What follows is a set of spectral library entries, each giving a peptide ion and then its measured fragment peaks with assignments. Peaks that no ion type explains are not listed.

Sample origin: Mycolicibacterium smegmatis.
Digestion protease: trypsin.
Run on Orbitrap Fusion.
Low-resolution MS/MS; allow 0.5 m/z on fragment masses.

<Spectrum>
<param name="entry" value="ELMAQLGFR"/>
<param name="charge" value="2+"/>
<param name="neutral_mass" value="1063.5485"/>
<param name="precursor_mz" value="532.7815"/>
<masses>120.22 158.08 175.09 215.22 225.06 243.12 356.14 357.22 379.25 427.15 492.28 493.12 620.36 621.48 674.40 691.50 692.49 822.45 823.32</masses>
<heights>21 7 46 100 52 26 43 9 47 10 44 7 49 10 16 85 19 83 24</heights>
<ion>"F immonium" "y1-NH3" "y1" "a2" "b2-H2O" "b2" "b3-H2O" "b3-H2O iso1" "y3" "b4-H2O" "y4" "y4 iso1" "y5" "y5 iso1" "y6-NH3" "y6" "y6 iso1" "y7" "y7 iso1"</ion>
</Spectrum>
Chance of being right: 99%